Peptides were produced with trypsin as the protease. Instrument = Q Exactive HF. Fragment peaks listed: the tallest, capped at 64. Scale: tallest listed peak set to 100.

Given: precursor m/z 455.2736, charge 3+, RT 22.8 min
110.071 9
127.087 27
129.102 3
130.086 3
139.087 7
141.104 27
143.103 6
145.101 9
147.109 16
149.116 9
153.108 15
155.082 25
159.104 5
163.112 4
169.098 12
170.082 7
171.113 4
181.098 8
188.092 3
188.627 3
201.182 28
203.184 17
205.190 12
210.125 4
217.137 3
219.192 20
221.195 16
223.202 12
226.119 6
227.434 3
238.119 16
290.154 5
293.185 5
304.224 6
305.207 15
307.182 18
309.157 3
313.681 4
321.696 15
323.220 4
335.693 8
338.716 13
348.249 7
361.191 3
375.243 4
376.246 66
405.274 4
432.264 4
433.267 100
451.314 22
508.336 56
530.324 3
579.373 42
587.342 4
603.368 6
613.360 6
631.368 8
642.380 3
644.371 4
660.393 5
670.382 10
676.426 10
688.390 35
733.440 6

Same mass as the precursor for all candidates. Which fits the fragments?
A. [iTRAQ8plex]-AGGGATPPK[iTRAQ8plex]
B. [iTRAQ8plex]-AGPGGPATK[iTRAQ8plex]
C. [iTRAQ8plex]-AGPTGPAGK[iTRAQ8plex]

Option C. A count of matched b and y ions gives 4 for A, 6 for B and 11 for C.

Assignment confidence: 0.99
Marked peaks:
ion	m/z
y1	451.314
y2	508.336
y3	579.373
y4	676.426
y4++	338.716
y5	733.440
b1	376.246
b2	433.267
b3	530.324
b4	631.368
b5	688.390
b4-H2O	613.360
b5-H2O	670.382
a1	348.249
a2	405.274
a5	660.393
GP-CO internal	127.087
GP internal	155.082
PA internal	169.098
GPA internal	226.119